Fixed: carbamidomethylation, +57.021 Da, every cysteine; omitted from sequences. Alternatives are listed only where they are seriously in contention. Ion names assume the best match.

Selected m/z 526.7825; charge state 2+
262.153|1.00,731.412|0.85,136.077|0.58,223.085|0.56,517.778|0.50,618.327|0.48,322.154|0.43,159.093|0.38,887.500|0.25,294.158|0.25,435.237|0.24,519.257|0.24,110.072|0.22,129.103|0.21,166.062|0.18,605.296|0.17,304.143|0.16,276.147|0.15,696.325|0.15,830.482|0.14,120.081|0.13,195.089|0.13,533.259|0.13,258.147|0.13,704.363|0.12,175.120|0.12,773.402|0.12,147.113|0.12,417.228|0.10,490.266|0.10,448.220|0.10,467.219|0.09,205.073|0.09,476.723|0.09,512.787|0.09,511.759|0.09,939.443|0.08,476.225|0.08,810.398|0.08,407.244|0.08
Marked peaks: 175.12 is y1 +R, 262.15 is y2 +S, 448.22 is y4 +AD, 519.26 is y5 +A, 618.33 is y6 +V, 731.41 is y7 +I, 830.48 is y8 +V, 887.50 is y9 +G, 166.06 is b1 +[Formyl]-H, 223.09 is b2 +G, 322.15 is b3 +V, 435.24 is b4 +I, 205.07 is b2-H2O, 304.14 is b3-H2O, 417.23 is b4-H2O, 773.40 is b8-H2O, 195.09 is a2, 294.16 is a3, 407.24 is a4, 517.78 is parent-H2O^2, 110.07 is imm(H)
Candidate peptides:
1) [Formyl]-HGVIVAADSR | 0.90
Chemical formula: C44H73N15O15 | Monoisotopic mass: 1051.5411 Da | Mass error: +8.9 ppm | Backbone bonds with an ion: 8 of 9 | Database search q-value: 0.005 | Measured neutral mass: 1051.550 Da

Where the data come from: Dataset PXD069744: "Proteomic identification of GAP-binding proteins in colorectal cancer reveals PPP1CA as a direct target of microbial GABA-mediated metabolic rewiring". The sample is from Homo sapiens. Sample conditions: strain: RKO; material: cell lysate; health: colorectal cancer; treatment: vehicle (DMSO). Proteolysis was carried out with trypsin. The measurements used Orbitrap Fusion Lumos as the mass spectrometer and HCD for fragmentation.